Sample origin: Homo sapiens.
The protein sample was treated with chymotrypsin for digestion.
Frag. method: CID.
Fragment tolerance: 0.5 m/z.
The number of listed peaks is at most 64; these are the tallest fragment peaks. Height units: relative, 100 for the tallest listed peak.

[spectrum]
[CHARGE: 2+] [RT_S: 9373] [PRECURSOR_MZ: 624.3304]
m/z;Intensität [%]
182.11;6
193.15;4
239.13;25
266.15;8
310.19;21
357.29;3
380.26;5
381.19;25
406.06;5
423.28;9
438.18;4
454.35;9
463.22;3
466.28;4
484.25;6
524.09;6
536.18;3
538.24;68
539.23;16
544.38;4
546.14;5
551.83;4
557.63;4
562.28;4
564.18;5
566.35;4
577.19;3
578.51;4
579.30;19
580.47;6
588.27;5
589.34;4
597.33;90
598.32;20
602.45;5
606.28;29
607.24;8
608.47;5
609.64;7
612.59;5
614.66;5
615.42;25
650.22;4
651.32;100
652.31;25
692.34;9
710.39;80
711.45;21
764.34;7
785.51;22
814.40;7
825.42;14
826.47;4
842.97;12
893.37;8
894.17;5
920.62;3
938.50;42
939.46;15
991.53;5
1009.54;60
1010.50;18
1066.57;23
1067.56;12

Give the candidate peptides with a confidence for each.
{"DLGPTILDIAGY": "99%"}

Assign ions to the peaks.
182.11: y1+; 239.13: y2+; 310.19: y3+; 423.28: y4+; 466.28: b5-H2O+; 484.25: b5+; 538.24: y5+; 539.23: y5+ isotope; 579.30: b6-H2O+; 580.47: b6-H2O+ isotope; 597.33: b6+; 598.32: b6+ isotope; 615.42: p-H2O++; 651.32: y6+; 652.31: y6+ isotope; 692.34: b7-H2O+; 710.39: b7+; 711.45: b7+ isotope; 764.34: y7+; 825.42: b8+; 826.47: b8+ isotope; 920.62: b9-H2O+; 938.50: b9+; 939.46: b9+ isotope; 991.53: b10-H2O+; 1009.54: b10+; 1010.50: b10+ isotope; 1066.57: b11+; 1067.56: b11+ isotope

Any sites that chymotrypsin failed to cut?
The sequence shows 2: after L2 and L7.

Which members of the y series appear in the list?
y1, y2, y3, y4, y5, y6 and y7.